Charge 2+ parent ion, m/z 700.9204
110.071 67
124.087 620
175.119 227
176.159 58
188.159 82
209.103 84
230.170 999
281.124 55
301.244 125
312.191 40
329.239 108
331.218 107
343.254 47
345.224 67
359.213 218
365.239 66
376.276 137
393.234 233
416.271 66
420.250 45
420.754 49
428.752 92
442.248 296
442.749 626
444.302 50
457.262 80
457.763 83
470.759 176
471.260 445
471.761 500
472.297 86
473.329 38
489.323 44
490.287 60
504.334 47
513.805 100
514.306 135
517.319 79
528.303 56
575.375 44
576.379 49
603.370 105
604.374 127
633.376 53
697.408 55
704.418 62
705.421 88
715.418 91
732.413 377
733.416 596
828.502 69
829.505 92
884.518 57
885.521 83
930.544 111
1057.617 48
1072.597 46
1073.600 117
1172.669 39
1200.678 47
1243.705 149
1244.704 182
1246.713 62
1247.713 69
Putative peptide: [+229.1629]-VSTPTLVEVAR
Chance of being right: 0.80
Precursor neutral mass: 1399.826 Da
Fragment matches:
175.12: y1+
230.17: tag ion
301.24: a1+
329.24: b1+
345.22: y3+
416.27: b2+
489.32: a3+
517.32: b3+
697.41: b5-H2O+
715.42: b5+
828.50: b6+
884.52: y8+
1072.60: y10+

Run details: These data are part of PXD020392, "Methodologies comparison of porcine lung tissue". The biological source of the sample is Sus scrofa domesticus. Sample conditions: material: lung tissue; tmt mix: control and hydrogen sulfide inhalation lung samples; fraction: fraction 4. Protease for the digest: trypsin. Spectra were recorded on Orbitrap Fusion Lumos using HCD fragmentation.